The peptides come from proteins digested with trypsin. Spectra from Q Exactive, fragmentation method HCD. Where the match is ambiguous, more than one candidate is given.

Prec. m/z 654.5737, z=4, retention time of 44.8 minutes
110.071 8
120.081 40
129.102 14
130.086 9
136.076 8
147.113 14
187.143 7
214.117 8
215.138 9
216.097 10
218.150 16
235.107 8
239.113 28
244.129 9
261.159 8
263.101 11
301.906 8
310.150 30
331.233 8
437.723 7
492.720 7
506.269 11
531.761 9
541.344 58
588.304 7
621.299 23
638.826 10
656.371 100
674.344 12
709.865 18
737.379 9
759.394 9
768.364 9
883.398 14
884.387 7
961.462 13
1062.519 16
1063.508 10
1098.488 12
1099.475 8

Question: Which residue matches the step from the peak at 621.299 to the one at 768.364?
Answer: The separation is 147.065, consistent with phenylalanine (F) at residue mass 147.068.

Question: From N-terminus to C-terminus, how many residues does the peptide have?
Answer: 25 amino acid residues.

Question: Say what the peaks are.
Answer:
  110.07 H immonium
  120.08 F immonium
  129.10 y1-H2O
  130.09 y1-NH3
  136.08 Y immonium
  147.11 y1
  187.14 internal TI-CO
  214.12 internal NV
  215.14 internal TI
  216.10 internal TN
  218.15 y2
  235.11 internal DF-CO
  239.11 b2
  244.13 internal AAT
  263.10 internal DF
  310.15 b3
  331.23 y3
  437.72 y8++
  492.72 b9++
  506.27 b5
  531.76 y10++
  588.30 y11++
  621.30 b6
  638.83 y12++
  674.34 y13++
  709.87 y14++
  737.38 y7
  759.39 y15++
  768.36 b7
  883.40 b8
  961.46 y9
  1062.52 y10
  1098.49 b10

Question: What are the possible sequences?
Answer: THAPVDFDTNVAATITSHDAGYIAK [99%]

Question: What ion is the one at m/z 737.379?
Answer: You are looking at y7 at m/z 737.379, which corresponds to the last 7 residues (DAGYIAK), charge 1+.

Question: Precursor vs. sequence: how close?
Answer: A theoretical m/z of 654.5739 puts the error at -0.2 ppm.

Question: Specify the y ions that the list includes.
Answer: y1, y2, y3, y7, y8, y9, y10, y11, y12, y13, y14 and y15.

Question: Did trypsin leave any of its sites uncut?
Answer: Missed cleavages: none.